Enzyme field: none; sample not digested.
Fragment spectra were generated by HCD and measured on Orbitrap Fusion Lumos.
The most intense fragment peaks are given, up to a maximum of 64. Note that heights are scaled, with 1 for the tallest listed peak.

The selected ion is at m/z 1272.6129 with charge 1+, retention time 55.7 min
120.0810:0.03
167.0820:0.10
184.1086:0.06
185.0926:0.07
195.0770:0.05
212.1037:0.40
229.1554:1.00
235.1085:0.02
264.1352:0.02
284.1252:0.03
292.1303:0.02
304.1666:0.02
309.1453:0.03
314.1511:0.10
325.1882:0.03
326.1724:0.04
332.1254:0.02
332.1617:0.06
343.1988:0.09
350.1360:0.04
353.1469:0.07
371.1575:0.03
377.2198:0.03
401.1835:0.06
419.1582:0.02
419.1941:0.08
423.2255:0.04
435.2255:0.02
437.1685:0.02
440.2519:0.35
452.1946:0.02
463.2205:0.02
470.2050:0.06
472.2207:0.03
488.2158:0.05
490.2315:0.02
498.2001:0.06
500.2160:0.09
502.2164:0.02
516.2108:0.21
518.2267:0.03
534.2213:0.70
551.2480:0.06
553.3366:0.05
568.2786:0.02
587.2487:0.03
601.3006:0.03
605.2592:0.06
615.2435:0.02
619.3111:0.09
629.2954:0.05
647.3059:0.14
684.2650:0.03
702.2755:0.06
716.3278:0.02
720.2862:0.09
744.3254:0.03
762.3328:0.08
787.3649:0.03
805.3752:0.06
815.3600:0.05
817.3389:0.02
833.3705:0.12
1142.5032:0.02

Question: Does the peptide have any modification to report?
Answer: No modifications to list.

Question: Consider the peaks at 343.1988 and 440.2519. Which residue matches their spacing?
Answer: They sit 97.0531 apart, and that matches proline (P) (residue mass 97.0528).

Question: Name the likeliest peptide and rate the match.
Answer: DAPSFSDIPNPI (prob. 99%)

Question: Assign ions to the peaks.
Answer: immonium F (120.0810), y2 (229.1554), b3 (284.1252), internal PSF-H2O (314.1511), y3-H2O (325.1882), internal DIP (326.1724), internal FSD-H2O (332.1254), internal PSF (332.1617), y3 (343.1988), internal FSD (350.1360), b4 (371.1575), internal PSFS (419.1941), internal SFSD (437.1685), y4 (440.2519), internal FSDI (463.2205), a5 (490.2315), b5 (518.2267), internal PSFSD (534.2213), y5 (553.3366), b6-H2O (587.2487), b6 (605.2592), internal PSFSDI (647.3059), b7-H2O (702.2755), b7 (720.2862), a8 (805.3752), b8-H2O (815.3600), b8 (833.3705)

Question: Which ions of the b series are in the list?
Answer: b3, b4, b5, b6, b7 and b8.

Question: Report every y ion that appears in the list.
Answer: y2, y3, y4 and y5.